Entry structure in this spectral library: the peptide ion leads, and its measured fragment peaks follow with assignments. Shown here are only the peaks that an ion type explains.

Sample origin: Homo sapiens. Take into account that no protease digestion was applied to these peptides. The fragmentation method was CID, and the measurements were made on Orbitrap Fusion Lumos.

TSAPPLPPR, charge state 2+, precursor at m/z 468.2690
242.113:33 "b3-H2O"|338.710:999 "y6^2"|369.223:210 "y3"|374.228:153 "y7^2"|549.303:24 "b6-H2O"
567.313:169 "b6"|579.361:58 "y5"|676.415:100 "y6"|747.452:24 "y7"
How sure: secure, 99%

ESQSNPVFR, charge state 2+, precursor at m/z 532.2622
175.119:51 "y1"|322.187:208 "y2"|327.129:279 "b3-H2O"|414.161:123 "b4-H2O"|415.219:36 "y7-H2O^2"
424.223:66 "y7^2"|518.308:999 "y4"|546.214:46 "b5"|632.352:111 "y5"|719.383:158 "y6"
724.325:89 "b7-H2O"|847.433:51 "y7"|871.393:74 "b8-H2O"
How sure: secure, 99%